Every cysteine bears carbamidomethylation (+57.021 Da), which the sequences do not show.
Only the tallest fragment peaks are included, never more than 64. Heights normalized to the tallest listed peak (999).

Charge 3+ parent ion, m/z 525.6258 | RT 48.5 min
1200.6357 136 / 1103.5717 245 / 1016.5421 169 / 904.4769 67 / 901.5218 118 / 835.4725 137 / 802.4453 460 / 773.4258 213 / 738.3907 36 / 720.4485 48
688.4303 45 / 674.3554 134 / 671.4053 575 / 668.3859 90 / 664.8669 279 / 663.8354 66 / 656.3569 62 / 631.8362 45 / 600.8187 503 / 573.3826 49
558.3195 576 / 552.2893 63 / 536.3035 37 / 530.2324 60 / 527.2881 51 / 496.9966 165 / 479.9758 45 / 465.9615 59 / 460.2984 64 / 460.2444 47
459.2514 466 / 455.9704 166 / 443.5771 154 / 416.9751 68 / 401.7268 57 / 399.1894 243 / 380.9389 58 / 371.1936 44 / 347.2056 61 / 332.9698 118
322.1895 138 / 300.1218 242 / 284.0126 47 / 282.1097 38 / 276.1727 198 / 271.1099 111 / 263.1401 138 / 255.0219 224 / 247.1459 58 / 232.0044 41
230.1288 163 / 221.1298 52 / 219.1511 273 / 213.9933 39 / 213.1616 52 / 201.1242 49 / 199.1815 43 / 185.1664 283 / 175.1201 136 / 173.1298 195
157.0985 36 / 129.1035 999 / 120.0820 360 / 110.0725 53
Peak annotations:
Imm-H 110.0725
Imm-F 120.0820
y1 175.1201
internal-LV-CO 185.1664
internal-LV 213.1616
a2 219.1511
y3++ 230.1288
b2 247.1459
internal-FK 276.1727
internal-PSD-H2O 282.1097
internal-PSD 300.1218
y2 322.1895
internal-PSDV 399.1894
y6++ 401.7268
y11+++ 443.5771
y3 459.2514
internal-PSDVM 530.2324
y9++ 552.2893
y4 558.3195
y10++ 600.8187
y11-NH3++ 656.3569
y11++ 664.8669
y5 671.4053
b6 674.3554
b7 773.4258
y6 802.4453
y7 901.5218
b8 904.4769
y8 1016.5421
y9 1103.5717
y10 1200.6357
Match: VFKPSDVMLVHFR - 99%
Modifications: none | Molecular formula: C74H115N19O17S

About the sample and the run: This one is from Homo sapiens. Fragmentation was carried out by HCD.